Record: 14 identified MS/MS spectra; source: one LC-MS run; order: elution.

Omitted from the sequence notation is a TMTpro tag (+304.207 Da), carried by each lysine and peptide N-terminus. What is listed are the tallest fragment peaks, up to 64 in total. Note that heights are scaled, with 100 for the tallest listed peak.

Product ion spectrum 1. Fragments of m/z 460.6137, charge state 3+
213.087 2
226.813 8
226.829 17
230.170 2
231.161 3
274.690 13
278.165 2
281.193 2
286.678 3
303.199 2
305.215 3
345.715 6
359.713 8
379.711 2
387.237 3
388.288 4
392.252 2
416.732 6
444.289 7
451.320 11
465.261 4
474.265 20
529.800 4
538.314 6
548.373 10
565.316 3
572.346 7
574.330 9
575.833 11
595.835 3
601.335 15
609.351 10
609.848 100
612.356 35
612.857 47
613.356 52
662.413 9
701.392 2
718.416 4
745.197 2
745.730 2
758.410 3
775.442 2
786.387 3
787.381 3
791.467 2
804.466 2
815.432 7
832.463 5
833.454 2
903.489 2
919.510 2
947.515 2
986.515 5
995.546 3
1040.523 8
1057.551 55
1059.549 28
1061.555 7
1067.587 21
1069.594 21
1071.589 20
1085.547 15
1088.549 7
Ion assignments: 451.320 [y1 +K] | 548.373 [y2 +P] | 274.690 [y2²⁺] | 303.199 [y3²⁺ +G] | 662.413 [y4 +G] | 791.467 [y5 +E] | 919.510 [y6 +Q] | 231.161 [b1²⁺ +R] | 718.416 [b3 +QE] | 359.713 [b3²⁺] | 775.442 [b4 +G] | 832.463 [b5 +G] | 416.732 [b5²⁺] | 465.261 [b6²⁺ +P] | 572.346 [b2-NH3] | 286.678 [b2-NH3²⁺] | 701.392 [b3-NH3] | 758.410 [b4-NH3] | 379.711 [b4-NH3²⁺] | 815.432 [b5-NH3] | 804.466 [a5] | 305.215 [intact tag]
Assignment: RQEGGPK [very high, 99%]

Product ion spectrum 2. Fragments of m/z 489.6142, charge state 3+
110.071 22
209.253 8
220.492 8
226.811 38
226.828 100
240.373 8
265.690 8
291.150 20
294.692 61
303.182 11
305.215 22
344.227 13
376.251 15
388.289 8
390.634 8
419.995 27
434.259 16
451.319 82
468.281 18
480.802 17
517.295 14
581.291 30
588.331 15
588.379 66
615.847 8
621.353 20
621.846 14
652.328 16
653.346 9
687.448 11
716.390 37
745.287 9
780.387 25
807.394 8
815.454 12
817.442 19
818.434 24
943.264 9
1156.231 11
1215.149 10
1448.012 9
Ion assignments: 451.319 [y1 +K] | 588.379 [y2 +H] | 294.692 [y2²⁺] | 687.448 [y3 +V] | 344.227 [y3²⁺] | 517.295 [y6²⁺ +M[Oxidation]AQ] | 434.259 [b1 +E] | 581.291 [b2 +M[Oxidation]] | 652.328 [b3 +A] | 780.387 [b4 +Q] | 588.331 [b3-CH4SO] | 716.390 [b4-CH4SO] | 815.454 [b5-CH4SO] | 468.281 [p-CH4SO³⁺] | 110.071 [imm H] | 305.215 [intact tag]
Assignment: EM[Oxidation]AQVHK [very high, 99%]

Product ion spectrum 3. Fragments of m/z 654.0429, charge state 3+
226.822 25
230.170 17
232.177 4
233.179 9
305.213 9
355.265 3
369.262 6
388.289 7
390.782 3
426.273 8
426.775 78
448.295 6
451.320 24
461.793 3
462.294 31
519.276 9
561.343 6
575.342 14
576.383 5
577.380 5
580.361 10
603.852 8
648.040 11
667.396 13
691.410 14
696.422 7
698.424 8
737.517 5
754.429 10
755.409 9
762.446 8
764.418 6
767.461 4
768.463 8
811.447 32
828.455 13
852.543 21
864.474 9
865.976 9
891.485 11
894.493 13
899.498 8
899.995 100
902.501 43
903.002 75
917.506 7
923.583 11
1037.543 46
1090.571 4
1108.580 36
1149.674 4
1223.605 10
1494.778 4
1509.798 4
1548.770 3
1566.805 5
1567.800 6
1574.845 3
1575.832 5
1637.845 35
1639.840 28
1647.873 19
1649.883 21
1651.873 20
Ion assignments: 451.320 [y1 +K] | 580.361 [y2 +E] | 667.396 [y3 +S] | 754.429 [y4 +S] | 811.447 [y5 +G] | 1037.543 [y7 +PE] | 519.276 [y7²⁺] | 1108.580 [y8 +A] | 1223.605 [y9 +D] | 737.517 [b1 +K] | 369.262 [b1²⁺] | 852.543 [b2 +D] | 426.775 [b2²⁺] | 923.583 [b3 +A] | 462.294 [b3²⁺] | 1149.674 [b5 +PE] | 575.342 [b5²⁺] | 603.852 [b6²⁺ +G] | 1509.798 [b9 +SSE] | 755.409 [b9²⁺] | 1090.571 [y8-H2O] | 648.040 [p-H2O³⁺] | 305.213 [intact tag]
Assignment: KDAPEGSSEK [very high, 99%]

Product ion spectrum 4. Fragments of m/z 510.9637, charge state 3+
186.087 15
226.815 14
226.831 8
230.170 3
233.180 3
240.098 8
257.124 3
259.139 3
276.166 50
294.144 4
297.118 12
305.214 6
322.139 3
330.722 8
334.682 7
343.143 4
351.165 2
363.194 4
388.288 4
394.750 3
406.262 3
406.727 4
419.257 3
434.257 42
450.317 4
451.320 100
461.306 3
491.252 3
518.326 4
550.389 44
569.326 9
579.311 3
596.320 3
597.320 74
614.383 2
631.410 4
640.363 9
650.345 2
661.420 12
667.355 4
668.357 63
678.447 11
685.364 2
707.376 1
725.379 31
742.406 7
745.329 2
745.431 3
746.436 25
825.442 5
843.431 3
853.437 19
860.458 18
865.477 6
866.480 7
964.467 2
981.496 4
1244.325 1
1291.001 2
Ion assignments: 451.320 [y1 +K] | 550.389 [y2 +V] | 678.447 [y3 +Q] | 434.257 [b1 +E] | 597.320 [b2 +Y] | 668.357 [b3 +A] | 725.379 [b4 +G] | 853.437 [b5 +Q] | 981.496 [b6 +Q] | 661.420 [y3-NH3] | 579.311 [b2-H2O] | 650.345 [b3-H2O] | 964.467 [b6-NH3] | 406.262 [a1] | 569.326 [a2] | 640.363 [a3] | 825.442 [a5] | 186.087 [int. GQ] | 257.124 [int. QQ] | 305.214 [intact tag]
Assignment: EYAGQQVK [very high, 99%]

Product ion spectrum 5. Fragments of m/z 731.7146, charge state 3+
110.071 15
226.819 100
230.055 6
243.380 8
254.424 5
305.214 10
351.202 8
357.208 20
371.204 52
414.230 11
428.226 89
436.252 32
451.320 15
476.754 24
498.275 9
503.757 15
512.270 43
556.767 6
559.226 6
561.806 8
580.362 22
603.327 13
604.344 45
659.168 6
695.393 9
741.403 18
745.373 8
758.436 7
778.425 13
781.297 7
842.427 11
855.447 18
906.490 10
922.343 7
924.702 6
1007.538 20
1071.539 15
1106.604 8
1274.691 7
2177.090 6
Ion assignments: 451.320 [y1 +K] | 580.362 [y2 +E] | 695.393 [y3 +D] | 842.427 [y4 +M[Oxidation]] | 1071.539 [y6 +TQ] | 436.252 [b1 +M] | 604.344 [b3 +PA] | 741.403 [b4 +H] | 371.204 [b4²⁺] | 855.447 [b5 +N] | 428.226 [b5²⁺] | 476.754 [b6²⁺ +P] | 512.270 [b7²⁺ +A] | 561.806 [b8²⁺ +V] | 778.425 [y4-CH4SO] | 906.490 [y5-CH4SO] | 1007.538 [y6-CH4SO] | 1106.604 [y7-CH4SO] | 1274.691 [y9-CH4SO] | 503.757 [b7-NH3²⁺] | 603.327 [b9-H2O²⁺] | 110.071 [imm H] | 305.214 [intact tag]
Assignment: MPAHNPAVTQM[Oxidation]DEK [very high, 99%]

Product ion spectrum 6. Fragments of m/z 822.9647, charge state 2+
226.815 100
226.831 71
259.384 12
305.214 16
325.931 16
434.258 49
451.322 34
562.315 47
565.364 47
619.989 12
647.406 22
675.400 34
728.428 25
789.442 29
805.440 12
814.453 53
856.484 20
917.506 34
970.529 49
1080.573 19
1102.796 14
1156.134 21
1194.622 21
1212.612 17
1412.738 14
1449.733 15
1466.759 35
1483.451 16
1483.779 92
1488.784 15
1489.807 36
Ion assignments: 451.322 [y1 +K] | 565.364 [y2 +N] | 728.428 [y3 +Y] | 856.484 [y4 +Q] | 970.529 [y5 +N] | 434.258 [b1 +E] | 562.315 [b2 +Q] | 675.400 [b3 +I] | 789.442 [b4 +N] | 917.506 [b5 +Q] | 1080.573 [b6 +Y] | 1194.622 [b7 +N] | 647.406 [a3] | 814.453 [p-NH3²⁺] | 305.214 [intact tag]
Assignment: EQINQYNK [very high, 99%]

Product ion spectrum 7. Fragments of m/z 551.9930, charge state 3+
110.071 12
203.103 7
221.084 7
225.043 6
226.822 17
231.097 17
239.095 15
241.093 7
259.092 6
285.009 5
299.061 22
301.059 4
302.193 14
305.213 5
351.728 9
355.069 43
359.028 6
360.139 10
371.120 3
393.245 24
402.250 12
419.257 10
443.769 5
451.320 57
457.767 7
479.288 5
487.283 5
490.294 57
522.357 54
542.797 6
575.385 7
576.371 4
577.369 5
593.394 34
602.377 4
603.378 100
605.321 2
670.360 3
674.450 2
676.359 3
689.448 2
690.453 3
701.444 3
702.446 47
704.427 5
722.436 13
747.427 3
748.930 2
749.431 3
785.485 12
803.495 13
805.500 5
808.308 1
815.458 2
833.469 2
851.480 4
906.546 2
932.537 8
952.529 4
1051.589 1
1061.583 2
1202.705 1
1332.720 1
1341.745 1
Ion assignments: 451.320 [y1 +K] | 522.357 [y2 +A] | 593.394 [y3 +A] | 722.436 [y4 +E] | 851.480 [y5 +E] | 952.529 [y6 +T] | 1051.589 [y7 +V] | 419.257 [b1 +N] | 490.294 [b2 +A] | 603.378 [b3 +L] | 702.446 [b4 +V] | 803.495 [b5 +T] | 932.537 [b6 +E] | 1061.583 [b7 +E] | 576.371 [y3-NH3] | 704.427 [y4-H2O] | 833.469 [y5-H2O] | 785.485 [b5-H2O] | 575.385 [a3] | 674.450 [a4] | 203.103 [int. TE-CO] | 231.097 [int. TE] | 259.092 [int. EE] | 360.139 [int. TEE] | 305.213 [intact tag]
Assignment: NALVTEEAAK [very high, 99%]

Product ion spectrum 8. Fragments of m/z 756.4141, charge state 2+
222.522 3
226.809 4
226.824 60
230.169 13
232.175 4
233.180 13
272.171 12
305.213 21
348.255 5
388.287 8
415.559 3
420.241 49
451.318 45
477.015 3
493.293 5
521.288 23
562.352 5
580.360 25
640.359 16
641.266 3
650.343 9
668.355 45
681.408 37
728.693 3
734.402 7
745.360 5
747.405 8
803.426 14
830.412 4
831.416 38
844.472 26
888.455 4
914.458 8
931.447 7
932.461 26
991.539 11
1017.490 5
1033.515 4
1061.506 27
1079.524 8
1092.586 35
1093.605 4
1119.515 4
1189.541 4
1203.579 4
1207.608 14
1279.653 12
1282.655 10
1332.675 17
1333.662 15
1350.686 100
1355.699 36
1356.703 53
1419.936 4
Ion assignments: 451.318 [y1 +K] | 580.360 [y2 +E] | 681.408 [y3 +T] | 844.472 [y4 +Y] | 991.539 [y5 +F] | 1092.586 [y6 +T] | 420.241 [b1 +D] | 521.288 [b2 +T] | 668.355 [b3 +F] | 831.416 [b4 +Y] | 932.461 [b5 +T] | 1061.506 [b6 +E] | 562.352 [y2-H2O] | 650.343 [b3-H2O] | 914.458 [b5-H2O] | 493.293 [a2] | 640.359 [a3] | 803.426 [a4] | 1033.515 [a6] | 747.405 [p-H2O²⁺] | 305.213 [intact tag]
Assignment: DTFYTEK [very high, 99%]

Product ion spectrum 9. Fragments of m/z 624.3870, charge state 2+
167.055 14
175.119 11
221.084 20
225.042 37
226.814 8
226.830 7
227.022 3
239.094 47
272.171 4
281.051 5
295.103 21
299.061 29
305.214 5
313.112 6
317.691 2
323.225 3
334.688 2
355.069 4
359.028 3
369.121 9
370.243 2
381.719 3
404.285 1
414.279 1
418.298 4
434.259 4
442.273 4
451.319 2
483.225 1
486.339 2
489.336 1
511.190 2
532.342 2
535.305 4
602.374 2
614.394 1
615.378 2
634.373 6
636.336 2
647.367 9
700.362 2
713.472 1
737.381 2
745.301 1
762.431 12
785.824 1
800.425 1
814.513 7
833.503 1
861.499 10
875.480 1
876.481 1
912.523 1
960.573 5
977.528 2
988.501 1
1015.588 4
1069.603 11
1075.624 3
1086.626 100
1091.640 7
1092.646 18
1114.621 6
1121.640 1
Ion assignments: 175.119 [y1 +R] | 486.339 [y4 +VVL] | 614.394 [y5 +Q] | 713.472 [y6 +V] | 814.513 [y7 +T] | 434.259 [b1 +E] | 535.305 [b2 +T] | 634.373 [b3 +V] | 762.431 [b4 +Q] | 861.499 [b5 +V] | 960.573 [b6 +V] | 370.243 [y3-NH3] | 833.503 [a5] | 615.378 [p-H2O²⁺] | 305.214 [intact tag]
Assignment: ETVQVVLR [high, 90%]

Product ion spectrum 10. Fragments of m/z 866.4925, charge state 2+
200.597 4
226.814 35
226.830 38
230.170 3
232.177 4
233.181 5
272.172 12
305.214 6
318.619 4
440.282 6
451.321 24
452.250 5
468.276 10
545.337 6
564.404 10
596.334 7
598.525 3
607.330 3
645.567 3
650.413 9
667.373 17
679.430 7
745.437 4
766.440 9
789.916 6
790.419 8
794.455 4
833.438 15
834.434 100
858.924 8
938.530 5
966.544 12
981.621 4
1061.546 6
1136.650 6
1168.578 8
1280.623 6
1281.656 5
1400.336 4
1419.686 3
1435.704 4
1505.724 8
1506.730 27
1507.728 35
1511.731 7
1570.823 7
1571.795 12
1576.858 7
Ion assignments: 451.321 [y1 +K] | 564.404 [y2 +I] | 679.430 [y3 +D] | 794.455 [y4 +D] | 966.544 [y6 +TA] | 1136.650 [y8 +AV] | 468.276 [b1 +Y] | 596.334 [b2 +Q] | 667.373 [b3 +A] | 766.440 [b4 +V] | 938.530 [b6 +TA] | 1168.578 [b8 +DD] | 1281.656 [b9 +I] | 440.282 [a1] | 305.214 [intact tag]
Assignment: YQAVTADDIK [very high, 99%]

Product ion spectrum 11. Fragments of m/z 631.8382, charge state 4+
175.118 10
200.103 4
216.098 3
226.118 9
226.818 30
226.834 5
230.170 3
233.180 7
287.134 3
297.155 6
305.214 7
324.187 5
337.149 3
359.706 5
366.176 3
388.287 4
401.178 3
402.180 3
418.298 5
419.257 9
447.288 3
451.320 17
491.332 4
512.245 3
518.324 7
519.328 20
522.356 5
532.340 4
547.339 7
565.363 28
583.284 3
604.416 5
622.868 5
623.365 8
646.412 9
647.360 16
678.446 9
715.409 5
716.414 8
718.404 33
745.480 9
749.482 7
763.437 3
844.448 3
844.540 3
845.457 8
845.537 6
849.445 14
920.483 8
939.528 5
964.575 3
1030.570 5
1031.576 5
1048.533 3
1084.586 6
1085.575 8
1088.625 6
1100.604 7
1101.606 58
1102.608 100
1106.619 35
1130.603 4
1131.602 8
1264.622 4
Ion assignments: 451.320 [y1 +K] | 565.363 [y2 +N] | 678.446 [y3 +I] | 749.482 [y4 +A] | 964.575 [y6 +SQ] | 419.257 [b1 +N] | 532.340 [b2 +I] | 718.404 [b4 +DA] | 849.445 [b5 +M] | 920.483 [b6 +A] | 1048.533 [b7 +Q] | 1264.622 [b9 +SE] | 287.134 [int. AQS] | 297.155 [int. PQA] | 402.180 [int. AMAQ] | 512.245 [int. PQASQ] | 583.284 [int. PQASQA] | 305.214 [intact tag]
Assignment: NIDAMAQSEPQASQAINK [very high, 99%]
Apparently also in the isolation window: LEVVVNER [z=2] - 175.118 [y1] | 547.339 [b2] | 646.412 [b3] | 715.409 [y6] | 745.480 [b4] | 844.448 [y7] | 844.540 [b5]

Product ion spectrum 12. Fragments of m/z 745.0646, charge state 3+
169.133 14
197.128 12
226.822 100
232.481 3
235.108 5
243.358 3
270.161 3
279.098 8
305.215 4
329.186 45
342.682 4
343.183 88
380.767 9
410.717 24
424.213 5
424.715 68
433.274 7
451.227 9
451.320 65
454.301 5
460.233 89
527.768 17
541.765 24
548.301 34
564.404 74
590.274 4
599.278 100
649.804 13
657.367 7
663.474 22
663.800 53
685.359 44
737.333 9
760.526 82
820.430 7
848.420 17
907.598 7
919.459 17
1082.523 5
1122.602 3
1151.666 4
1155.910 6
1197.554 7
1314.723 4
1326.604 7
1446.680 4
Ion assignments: 451.320 [y1 +K] | 564.404 [y2 +L] | 663.474 [y3 +V] | 760.526 [y4 +P] | 380.767 [y4²⁺] | 907.598 [y5 +F] | 454.301 [y5²⁺] | 1151.666 [y7 +DE] | 1314.723 [y8 +Y] | 433.274 [b1 +Q] | 548.301 [b2 +D] | 685.359 [b3 +H] | 343.183 [b3²⁺] | 848.420 [b4 +Y] | 424.715 [b4²⁺] | 919.459 [b5 +A] | 460.233 [b5²⁺] | 1082.523 [b6 +Y] | 541.765 [b6²⁺] | 1197.554 [b7 +D] | 599.278 [b7²⁺] | 1326.604 [b8 +E] | 663.800 [b8²⁺] | 737.333 [b9²⁺ +F] | 451.227 [b5-H2O²⁺] | 590.274 [b7-H2O²⁺] | 657.367 [a3] | 820.430 [a4] | 169.133 [int. PV-CO] | 197.128 [int. PV] | 235.108 [int. YA] | 279.098 [int. YD] | 305.215 [intact tag]
Assignment: QDHYAYDEFPVLK [very high, 99%]

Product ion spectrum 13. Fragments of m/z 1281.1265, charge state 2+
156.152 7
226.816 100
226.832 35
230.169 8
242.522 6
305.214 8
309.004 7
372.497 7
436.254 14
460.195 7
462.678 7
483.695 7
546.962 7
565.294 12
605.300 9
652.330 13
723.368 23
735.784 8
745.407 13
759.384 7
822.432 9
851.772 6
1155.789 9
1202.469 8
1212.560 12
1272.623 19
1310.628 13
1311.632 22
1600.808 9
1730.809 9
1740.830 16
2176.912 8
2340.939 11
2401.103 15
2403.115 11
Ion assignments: 605.300 [y6] | 1310.628 [y12] | 436.254 [b1 +M] | 565.294 [b2 +E] | 652.330 [b3 +S] | 723.368 [b4 +A] | 822.432 [b5 +V] | 1600.808 [b12] | 1272.623 [p-NH3²⁺] | 305.214 [intact tag]
Assignment: MESAVSNLDVSYENLSAANSR [high, 90%]

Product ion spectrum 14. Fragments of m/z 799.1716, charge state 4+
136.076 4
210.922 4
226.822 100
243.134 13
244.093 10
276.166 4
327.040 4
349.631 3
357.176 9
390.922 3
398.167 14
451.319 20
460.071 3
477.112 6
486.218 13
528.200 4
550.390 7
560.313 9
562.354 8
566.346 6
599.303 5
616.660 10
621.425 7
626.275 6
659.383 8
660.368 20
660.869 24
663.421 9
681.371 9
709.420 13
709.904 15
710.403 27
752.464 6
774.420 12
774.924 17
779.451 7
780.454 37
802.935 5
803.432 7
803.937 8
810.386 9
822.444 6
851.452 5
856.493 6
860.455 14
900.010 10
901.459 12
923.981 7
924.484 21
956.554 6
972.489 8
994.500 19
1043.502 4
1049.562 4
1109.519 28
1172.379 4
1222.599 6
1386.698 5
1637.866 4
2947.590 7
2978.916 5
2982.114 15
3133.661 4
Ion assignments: 451.319 [y1 +K] | 566.346 [y2 +D] | 681.371 [y3 +D] | 901.459 [y5 +GY] | 972.489 [y6 +A] | 660.368 [b9²⁺] | 709.904 [b10²⁺ +V] | 774.420 [b11²⁺ +E] | 802.935 [b12²⁺ +G] | 923.981 [b14²⁺ +NQ] | 851.452 [b13-NH3²⁺] | 136.076 [imm Y] | 660.869 [b9²⁺ iso1] | 774.924 [b11²⁺ iso1] | 803.432 [b12²⁺ iso1] | 803.937 [b12²⁺ iso2]
Assignment: FRDIDATPVVEGNQLYVAGYDDK [high, 90%]

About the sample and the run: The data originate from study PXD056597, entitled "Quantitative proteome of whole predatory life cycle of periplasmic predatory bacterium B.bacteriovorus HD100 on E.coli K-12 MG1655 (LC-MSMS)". Origin (species): Bdellovibrio bacteriovorus HD100. Proteolytic enzyme: trypsin. The measurements were made on Orbitrap Fusion Lumos.